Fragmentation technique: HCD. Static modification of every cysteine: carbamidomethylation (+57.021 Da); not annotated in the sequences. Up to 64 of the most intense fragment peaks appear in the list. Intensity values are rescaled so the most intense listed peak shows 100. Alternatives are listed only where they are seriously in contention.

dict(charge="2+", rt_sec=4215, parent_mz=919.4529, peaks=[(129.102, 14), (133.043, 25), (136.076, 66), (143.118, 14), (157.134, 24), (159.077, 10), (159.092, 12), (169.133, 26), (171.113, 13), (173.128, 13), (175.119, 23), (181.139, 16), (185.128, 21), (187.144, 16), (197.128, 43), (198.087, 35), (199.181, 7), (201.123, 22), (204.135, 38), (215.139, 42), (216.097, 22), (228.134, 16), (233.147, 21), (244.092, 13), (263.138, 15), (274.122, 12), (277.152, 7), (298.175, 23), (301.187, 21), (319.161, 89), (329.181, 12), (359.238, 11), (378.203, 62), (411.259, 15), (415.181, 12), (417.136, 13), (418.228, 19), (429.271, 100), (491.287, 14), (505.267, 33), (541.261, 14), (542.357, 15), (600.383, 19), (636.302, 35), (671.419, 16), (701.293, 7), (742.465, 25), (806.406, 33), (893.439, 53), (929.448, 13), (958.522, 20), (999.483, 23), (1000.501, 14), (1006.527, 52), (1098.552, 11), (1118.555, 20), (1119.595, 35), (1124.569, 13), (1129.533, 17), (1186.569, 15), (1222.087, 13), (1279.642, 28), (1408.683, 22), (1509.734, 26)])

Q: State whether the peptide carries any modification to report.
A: Yes. The peptide carries the following: deamidation on N16.

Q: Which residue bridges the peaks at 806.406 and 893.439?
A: The observed gap, 87.033, agrees with the residue mass of serine (S), 87.032.

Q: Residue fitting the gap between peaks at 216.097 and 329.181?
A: The spacing of 113.084 matches leucine or isoleucine (L/I), whose residue mass is 113.084.

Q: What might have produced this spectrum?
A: GTGLTECILSGIMSVN(deam)GK (firm, 99%)

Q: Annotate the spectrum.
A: 319.161 -> y(3), 893.439 -> y(9), 1006.527 -> y(10), 204.135 -> y(2), 198.087 -> b(3)-H2O, 636.302 -> y(6), 1119.595 -> y(11), 806.406 -> y(8), 505.267 -> y(5), 1279.642 -> y(12), 1509.734 -> y(14), 133.043 -> imm C(cam), 216.097 -> b(3), 1408.683 -> y(13), 301.187 -> a(4), 418.228 -> y(4), 129.102 -> y(1)-H2O, 541.261 -> b(6)-H2O, 329.181 -> b(4), 159.077 -> b(2), 701.293 -> b(7)-H2O

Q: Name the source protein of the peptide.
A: Rab GDP dissociation inhibitor alpha (GDI1, P31150), residues 11 to 28; the same sequence is also encoded elsewhere (other genes: 1).